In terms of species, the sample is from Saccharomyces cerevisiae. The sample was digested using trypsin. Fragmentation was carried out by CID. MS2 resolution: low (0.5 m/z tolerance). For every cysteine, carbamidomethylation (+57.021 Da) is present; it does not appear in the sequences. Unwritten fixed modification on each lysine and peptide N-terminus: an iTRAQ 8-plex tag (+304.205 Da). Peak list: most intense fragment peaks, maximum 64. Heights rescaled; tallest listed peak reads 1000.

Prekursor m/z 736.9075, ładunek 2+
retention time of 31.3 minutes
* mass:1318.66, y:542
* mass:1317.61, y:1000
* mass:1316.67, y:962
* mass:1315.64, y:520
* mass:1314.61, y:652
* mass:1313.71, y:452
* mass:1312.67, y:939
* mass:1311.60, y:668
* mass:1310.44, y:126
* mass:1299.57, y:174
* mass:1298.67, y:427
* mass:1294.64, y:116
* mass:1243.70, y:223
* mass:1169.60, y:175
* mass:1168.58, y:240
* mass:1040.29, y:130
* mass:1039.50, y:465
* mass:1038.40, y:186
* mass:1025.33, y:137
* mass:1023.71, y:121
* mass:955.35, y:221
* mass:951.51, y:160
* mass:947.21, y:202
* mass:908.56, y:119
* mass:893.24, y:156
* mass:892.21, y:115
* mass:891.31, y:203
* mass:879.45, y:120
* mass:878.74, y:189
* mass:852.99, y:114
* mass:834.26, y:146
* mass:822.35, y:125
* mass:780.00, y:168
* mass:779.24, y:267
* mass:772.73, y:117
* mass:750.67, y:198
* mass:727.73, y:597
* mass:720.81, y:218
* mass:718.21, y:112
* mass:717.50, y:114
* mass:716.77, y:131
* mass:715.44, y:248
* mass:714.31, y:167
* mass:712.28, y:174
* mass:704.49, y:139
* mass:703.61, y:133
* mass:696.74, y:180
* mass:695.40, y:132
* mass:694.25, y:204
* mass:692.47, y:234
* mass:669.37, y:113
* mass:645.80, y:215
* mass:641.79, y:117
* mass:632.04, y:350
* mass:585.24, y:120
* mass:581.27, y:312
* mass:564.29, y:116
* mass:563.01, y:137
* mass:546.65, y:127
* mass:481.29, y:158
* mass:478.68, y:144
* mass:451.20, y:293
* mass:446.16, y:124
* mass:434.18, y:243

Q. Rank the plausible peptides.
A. EFIQSFIER (prob. 99%)

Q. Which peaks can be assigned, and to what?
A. 564.29 -> y4, 779.24 -> y6, 1039.50 -> y8, 434.18 -> b1, 581.27 -> b2, 694.25 -> b3, 822.35 -> b4, 1298.67 -> b8, 1038.40 -> b6-H2O, 727.73 -> precursor-H2O(2+), 1299.57 -> b8+i

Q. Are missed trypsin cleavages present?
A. It has none.